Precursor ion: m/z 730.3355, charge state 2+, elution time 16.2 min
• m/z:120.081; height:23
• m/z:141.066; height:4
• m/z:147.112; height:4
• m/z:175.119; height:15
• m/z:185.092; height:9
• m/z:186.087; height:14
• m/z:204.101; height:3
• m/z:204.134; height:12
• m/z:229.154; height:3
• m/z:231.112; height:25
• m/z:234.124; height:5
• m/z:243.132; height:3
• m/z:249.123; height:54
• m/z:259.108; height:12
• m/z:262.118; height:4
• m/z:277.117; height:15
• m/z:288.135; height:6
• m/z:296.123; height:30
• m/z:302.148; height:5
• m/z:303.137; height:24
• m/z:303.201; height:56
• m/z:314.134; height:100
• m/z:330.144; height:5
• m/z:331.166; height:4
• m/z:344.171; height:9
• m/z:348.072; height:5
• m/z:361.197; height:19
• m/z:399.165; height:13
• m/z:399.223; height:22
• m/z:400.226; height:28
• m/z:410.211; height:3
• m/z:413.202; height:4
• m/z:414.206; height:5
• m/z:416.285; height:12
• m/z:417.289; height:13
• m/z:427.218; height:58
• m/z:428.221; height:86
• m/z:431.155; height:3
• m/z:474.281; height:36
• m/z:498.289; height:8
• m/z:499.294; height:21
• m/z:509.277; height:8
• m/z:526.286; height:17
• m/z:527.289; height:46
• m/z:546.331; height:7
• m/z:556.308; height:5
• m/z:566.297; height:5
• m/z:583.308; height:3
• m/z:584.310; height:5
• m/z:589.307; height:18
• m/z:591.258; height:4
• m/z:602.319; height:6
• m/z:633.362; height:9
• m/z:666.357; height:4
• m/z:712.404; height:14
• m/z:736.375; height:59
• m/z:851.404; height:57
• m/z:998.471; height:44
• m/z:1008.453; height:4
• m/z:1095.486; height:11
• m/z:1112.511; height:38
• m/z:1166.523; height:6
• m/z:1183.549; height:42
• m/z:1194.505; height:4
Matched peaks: imm(F) = 120.081, y1 = 175.119, a2 = 249.123, b2-H2O = 259.108, b2 = 277.117, b3-H2O = 330.144, y2-NH3 = 344.171, y2 = 361.197, y3 = 474.281, y4 = 589.307, b5-H2O = 591.258, y5 = 736.375, y6 = 851.404, y7 = 998.471, y8-NH3 = 1095.486, y8 = 1112.511, y9-NH3 = 1166.523, y9 = 1183.549
Candidates:
* EFANFDFDIWR - 0.99
Elemental formula: C70H90N16O19 | Precursor mass error: -0.3 ppm | Intensity explained: 39% | Cleavages seen: 9 of 10 | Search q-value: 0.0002 | Observed mass: 1458.656 Da

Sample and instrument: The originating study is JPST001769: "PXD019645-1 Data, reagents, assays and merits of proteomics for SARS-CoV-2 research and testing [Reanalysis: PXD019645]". Protein digestion was performed with trypsin. What were the spectra measured on? Orbitrap Fusion Lumos.